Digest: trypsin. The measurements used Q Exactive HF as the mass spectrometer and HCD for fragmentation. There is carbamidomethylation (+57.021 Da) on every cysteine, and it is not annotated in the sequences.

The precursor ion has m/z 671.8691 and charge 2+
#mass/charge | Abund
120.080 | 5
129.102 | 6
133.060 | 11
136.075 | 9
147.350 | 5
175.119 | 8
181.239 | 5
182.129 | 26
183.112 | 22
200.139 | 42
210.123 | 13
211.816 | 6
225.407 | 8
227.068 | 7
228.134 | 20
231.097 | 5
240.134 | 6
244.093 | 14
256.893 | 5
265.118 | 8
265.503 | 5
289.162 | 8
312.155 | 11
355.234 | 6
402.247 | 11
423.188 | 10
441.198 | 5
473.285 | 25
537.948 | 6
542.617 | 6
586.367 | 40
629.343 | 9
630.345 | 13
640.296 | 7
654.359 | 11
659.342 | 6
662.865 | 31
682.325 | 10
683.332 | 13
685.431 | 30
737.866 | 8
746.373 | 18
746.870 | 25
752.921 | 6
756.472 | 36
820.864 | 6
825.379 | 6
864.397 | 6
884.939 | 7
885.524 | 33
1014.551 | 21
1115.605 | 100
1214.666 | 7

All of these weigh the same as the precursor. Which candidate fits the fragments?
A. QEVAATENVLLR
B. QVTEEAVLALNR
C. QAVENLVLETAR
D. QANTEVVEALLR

Option: B; peptide: QVTEEAVLALNR. The b and y ions that match come to 2 for A, 12 for B, 2 for C and 2 for D.

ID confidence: firm, 99%
Annotated peaks: y10 at 1115.605, a2 at 200.139, y5 at 586.367, y7 at 756.472, y8 at 885.524, prec-H2O 2+ at 662.865, y6 at 685.431, y4 at 473.285, y9 at 1014.551, b2 at 228.134, b2-H2O at 210.123, b3-NH3 at 312.155, y3 at 402.247, y2 at 289.162, y1 at 175.119, y11 at 1214.666, b6-H2O at 640.296, int. AVLA at 355.234, b4-NH3 at 441.198, int. TE at 231.097